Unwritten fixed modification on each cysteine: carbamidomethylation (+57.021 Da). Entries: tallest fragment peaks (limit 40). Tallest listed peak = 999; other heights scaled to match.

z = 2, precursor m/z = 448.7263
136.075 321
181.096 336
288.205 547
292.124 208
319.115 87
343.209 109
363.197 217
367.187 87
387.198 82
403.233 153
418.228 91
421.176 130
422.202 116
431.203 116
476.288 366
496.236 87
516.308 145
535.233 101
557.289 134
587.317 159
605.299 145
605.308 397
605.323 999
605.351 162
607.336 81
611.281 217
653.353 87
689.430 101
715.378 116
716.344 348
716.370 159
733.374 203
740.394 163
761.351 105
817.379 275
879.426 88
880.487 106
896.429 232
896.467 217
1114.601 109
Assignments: 363.197 = y3, 476.288 = y4, 605.323 = y5, 733.374 = y6, 292.124 = b2, 421.176 = b3, 587.317 = y5-H2O, 715.378 = y6-H2O, 716.370 = y6-NH3, 136.075 = Imm-Y
First choice: YQELSTR
Confidence: 0.95
Calculated mass: 895.4399 Da | Cleavages seen: 4 of 6 | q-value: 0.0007 | Observed mass: 895.438 Da

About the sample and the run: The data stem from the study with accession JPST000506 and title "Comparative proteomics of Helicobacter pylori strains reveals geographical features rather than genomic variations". Recorded for this sample: organism: Helicobacter pylori. The digesting enzyme was trypsin.